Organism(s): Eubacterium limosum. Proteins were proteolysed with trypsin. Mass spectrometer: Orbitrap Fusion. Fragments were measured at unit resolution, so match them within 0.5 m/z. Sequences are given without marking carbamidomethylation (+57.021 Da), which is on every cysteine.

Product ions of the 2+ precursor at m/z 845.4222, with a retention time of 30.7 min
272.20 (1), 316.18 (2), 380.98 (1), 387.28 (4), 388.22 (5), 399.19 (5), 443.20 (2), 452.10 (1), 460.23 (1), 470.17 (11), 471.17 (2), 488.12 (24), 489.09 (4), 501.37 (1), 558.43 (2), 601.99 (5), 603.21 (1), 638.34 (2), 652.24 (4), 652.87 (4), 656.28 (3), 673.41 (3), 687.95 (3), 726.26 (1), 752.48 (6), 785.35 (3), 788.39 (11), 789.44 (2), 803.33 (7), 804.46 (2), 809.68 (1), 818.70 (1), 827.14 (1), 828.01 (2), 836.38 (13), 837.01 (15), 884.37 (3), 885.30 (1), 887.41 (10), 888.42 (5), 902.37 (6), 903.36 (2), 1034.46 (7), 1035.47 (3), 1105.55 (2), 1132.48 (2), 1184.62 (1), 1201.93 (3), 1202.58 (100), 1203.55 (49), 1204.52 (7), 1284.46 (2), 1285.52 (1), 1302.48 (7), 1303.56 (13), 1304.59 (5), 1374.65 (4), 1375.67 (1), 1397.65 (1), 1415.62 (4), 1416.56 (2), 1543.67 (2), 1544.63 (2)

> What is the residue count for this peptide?
Its length is 16 residues.

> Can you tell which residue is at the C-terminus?
It is lysine (K).

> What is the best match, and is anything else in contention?
* DAEATPAFVDDGIIQK	0.99

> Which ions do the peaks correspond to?
316.18 b3; 387.28 b4; 388.22 y3; 470.17 b5-H2O; 471.17 b5-H2O isotope; 488.12 b5; 489.09 b5 isotope; 558.43 y5; 601.99 y11(2+); 652.24 y12(2+); 673.41 y6; 687.95 y13(2+); 752.48 y14(2+); 785.35 b8-H2O; 788.39 y7; 789.44 y7 isotope; 803.33 b8; 804.46 b8 isotope; 836.38 p-H2O(2+); 884.37 b9-H2O; 885.30 b9-H2O isotope; 887.41 y8; 888.42 y8 isotope; 902.37 b9; 903.36 b9 isotope; 1034.46 y9; 1035.47 y9 isotope; 1184.62 y11-H2O; 1202.58 y11; 1203.55 y11 isotope; 1302.48 b13; 1303.56 y12; 1304.59 y12 isotope; 1374.65 y13; 1375.67 y13 isotope; 1415.62 b14; 1416.56 b14 isotope; 1543.67 b15; 1544.63 b15 isotope

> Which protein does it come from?
Delta-aminolevulinic acid dehydratase (B2M23_11555, A0AAC9QUQ0), residues 81 to 96 (other genes whose proteins hold it: 1).

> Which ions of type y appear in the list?
y3, y5, y6, y7, y8, y9, y11, y12, y13 and y14.

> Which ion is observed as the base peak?
m/z 1202.58 = y11; the last 11 residues (PAFVDDGIIQK), charge 1+.

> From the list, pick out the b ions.
b3, b4, b5, b8, b9, b13, b14 and b15.